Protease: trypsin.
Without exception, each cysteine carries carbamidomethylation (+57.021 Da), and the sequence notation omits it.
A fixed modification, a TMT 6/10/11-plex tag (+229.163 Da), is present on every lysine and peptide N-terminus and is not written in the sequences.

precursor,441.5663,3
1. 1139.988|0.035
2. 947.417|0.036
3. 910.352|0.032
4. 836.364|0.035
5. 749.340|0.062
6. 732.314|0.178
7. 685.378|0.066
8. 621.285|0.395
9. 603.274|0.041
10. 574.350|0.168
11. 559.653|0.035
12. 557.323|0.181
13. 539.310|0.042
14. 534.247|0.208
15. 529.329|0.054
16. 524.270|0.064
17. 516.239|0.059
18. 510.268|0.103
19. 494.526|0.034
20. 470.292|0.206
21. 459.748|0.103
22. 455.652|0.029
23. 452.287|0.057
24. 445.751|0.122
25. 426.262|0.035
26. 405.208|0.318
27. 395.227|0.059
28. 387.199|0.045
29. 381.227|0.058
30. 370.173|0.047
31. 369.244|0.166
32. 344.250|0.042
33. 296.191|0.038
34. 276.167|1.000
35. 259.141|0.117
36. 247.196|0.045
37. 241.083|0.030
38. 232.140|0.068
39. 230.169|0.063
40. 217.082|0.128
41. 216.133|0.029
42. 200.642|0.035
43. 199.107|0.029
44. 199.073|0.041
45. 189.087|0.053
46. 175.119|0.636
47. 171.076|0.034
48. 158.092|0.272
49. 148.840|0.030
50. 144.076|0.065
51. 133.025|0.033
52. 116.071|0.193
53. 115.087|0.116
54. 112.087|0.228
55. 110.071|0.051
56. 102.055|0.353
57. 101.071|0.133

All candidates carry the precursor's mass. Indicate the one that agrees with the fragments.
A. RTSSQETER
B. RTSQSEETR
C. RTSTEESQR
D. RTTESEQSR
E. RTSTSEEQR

It's B: RTSQSEETR. Compare the matched b and y ions: 9 for A, 11 for B, 4 for C, 2 for D and 4 for E.

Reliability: confident, 99%
Ions assigned: 101.07 [immonium Q], 102.06 [immonium E], 112.09 [immonium R-NH3], 158.09 [y1-NH3], 171.08 [TS-H2O internal], 175.12 [y1], 189.09 [TS internal], 199.07 [SE-H2O internal], 217.08 [SE internal], 230.17 [cleaved tag], 259.14 [y2-NH3], 276.17 [y2], 387.20 [y3-H2O], 395.23 [b5^2+], 405.21 [y3], 459.75 [b6^2+], 470.29 [b2-NH3], 516.24 [y4-H2O], 524.27 [b7^2+], 534.25 [y4], 557.32 [b3-NH3], 574.35 [b3], 603.27 [y5-H2O], 621.29 [y5], 685.38 [b4-NH3], 732.31 [y6-NH3], 749.34 [y6], 836.36 [y7]